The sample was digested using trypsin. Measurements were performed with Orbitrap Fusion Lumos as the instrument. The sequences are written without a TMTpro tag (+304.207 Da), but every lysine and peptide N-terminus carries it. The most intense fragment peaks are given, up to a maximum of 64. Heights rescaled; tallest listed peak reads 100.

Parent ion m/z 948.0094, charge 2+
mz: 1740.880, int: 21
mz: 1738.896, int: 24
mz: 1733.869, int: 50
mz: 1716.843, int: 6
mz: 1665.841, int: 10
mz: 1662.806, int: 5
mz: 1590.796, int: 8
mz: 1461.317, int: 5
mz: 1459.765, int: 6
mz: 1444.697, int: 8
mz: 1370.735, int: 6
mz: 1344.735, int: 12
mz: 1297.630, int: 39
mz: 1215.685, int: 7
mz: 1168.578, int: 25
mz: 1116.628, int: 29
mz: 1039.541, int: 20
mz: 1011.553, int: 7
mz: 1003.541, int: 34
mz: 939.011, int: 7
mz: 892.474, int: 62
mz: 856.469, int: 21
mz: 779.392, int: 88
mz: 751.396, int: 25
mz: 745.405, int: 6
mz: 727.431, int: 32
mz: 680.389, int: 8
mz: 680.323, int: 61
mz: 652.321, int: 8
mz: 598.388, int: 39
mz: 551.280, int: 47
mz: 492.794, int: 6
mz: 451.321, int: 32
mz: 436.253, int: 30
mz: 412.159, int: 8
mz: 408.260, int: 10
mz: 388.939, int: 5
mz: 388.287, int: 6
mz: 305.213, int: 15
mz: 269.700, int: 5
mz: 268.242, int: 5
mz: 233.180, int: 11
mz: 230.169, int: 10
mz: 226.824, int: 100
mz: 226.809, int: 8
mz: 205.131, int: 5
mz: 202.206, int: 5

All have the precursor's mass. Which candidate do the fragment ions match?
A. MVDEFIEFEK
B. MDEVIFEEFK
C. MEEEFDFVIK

Candidate B: MDEVIFEEFK.

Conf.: 0.99
Peak assignments: 451.321 [y(1)]; 598.388 [y(2)]; 727.431 [y(3)]; 856.469 [y(4)]; 1003.541 [y(5)]; 1116.628 [y(6)]; 1215.685 [y(7)]; 1344.735 [y(8)]; 1459.765 [y(9)]; 436.253 [b(1)]; 551.280 [b(2)]; 680.323 [b(3)]; 779.392 [b(4)]; 892.474 [b(5)]; 1039.541 [b(6)]; 1168.578 [b(7)]; 1297.630 [b(8)]; 1444.697 [b(9)]; 408.260 [a(1)]; 652.321 [a(3)]; 751.396 [a(4)]; 1011.553 [a(6)]; 939.011 [precursor-H2O(2+)]; 305.213 [tag ion]